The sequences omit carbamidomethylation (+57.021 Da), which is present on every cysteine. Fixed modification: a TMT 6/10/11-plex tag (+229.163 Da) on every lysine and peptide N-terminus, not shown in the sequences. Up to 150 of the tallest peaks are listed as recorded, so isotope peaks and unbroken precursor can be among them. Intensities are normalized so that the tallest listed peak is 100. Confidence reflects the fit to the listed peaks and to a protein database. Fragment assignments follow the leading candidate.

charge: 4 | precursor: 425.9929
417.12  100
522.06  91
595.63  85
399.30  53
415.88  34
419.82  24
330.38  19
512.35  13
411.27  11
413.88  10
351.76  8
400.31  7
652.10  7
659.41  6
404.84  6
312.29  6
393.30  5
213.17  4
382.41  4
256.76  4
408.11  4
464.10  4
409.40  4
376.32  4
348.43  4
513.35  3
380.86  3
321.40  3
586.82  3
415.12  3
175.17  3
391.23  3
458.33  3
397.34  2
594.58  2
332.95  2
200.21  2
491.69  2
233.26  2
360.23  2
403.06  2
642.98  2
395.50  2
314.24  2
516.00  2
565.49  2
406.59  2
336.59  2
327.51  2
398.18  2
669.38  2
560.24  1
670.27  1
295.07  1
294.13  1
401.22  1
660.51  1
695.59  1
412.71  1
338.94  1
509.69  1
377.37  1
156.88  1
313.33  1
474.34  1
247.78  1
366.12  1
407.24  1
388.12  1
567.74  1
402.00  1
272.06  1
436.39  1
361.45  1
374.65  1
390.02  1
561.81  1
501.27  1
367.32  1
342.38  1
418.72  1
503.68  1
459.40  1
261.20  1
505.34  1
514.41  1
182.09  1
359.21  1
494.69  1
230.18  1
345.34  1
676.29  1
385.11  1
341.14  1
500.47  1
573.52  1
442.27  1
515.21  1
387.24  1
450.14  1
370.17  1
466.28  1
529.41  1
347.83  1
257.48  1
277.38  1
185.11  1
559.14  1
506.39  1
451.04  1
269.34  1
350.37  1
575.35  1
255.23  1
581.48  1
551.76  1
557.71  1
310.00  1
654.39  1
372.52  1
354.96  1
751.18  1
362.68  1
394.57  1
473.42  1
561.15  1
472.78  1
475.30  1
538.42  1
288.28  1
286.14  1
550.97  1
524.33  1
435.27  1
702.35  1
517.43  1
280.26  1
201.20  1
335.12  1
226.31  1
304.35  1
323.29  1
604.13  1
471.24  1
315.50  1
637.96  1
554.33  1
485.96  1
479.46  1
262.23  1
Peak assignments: 175.17 -> y1, 312.29 -> y2, 399.30 -> y3, 512.35 -> y4, 659.41 -> y5, 330.38 -> y5(2+), 351.76 -> b2(2+), 415.88 -> b3(2+), 522.06 -> b5(2+), 595.63 -> b6(2+), 652.10 -> b7(2+), 400.31 -> y3 isotope, 513.35 -> y4 isotope, 660.51 -> y5 isotope
Candidate: KDQPDFISHR, 99%
Molecular formula: C70[13C]8H123N19[15N]2O21
Theoretical neutral mass: 1699.9411 Da
Mass error: +0.8 ppm
Explained intensity: 51%
Cleavages seen: 7 of 9
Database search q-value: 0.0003
Species: Homo sapiens
Measured neutral mass: 1699.942 Da
Order not fixed by the main ion series: K1-D2, P4-D5

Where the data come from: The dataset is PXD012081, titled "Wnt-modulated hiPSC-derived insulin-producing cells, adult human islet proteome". Biological source: Homo sapiens. The sample: run type: fraction series; material: hiPSC-derived pancreatic endocrine cells and adult pancreatic islets (mixed in TMT pool); extract: basic pH reversed-phase peptide fraction. Proteolysis was carried out with trypsin. Acquisition details: instrument Orbitrap Fusion, fragmentation CID. The fragment scans are low resolution (about ±0.5 m/z).